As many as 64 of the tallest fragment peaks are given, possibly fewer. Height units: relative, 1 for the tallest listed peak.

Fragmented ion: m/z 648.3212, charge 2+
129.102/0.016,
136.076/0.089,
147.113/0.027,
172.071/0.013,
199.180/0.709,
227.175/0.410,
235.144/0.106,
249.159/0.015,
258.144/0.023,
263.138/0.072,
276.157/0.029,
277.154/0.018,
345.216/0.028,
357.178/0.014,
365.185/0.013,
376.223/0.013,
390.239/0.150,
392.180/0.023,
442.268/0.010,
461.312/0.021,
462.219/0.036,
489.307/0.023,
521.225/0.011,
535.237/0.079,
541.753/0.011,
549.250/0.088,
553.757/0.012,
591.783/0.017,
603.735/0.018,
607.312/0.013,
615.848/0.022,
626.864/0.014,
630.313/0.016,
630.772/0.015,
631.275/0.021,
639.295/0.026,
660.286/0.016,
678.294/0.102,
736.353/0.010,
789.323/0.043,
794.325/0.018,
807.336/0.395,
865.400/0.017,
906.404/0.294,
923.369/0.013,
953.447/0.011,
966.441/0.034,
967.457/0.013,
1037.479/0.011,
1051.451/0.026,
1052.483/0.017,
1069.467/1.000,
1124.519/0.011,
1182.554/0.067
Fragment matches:
147.113	y1 +K
276.157	y2 +E
462.219	y4 +GE
549.250	y5 +S
678.294	y6 +E
807.336	y7 +E
906.404	y8 +V
1069.467	y9 +Y
535.237	y9²⁺
1182.554	y10 +I
591.783	y10²⁺
227.175	b2 +II
390.239	b3 +Y
489.307	b4 +V
129.102	y1-H2O
258.144	y2-H2O
660.286	y6-H2O
789.323	y7-H2O
1051.451	y9-H2O
199.180	a2
461.312	a4
235.144	internal YV-CO
249.159	internal IY-CO
263.138	internal YV
277.154	internal IY
376.223	internal IYV
392.180	internal YVE
521.225	internal YVEE
136.076	imm Y
Best candidate: IIYVEESGEEK
Posterior probability: 99%
Precursor error: -1.1 ppm; Intensity explained: 91%; Residues the ladder does not order: G8-E9

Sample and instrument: Sample details: run type: standard. For these spectra the fragmentation method was HCD. Origin: chemical peptide synthesis.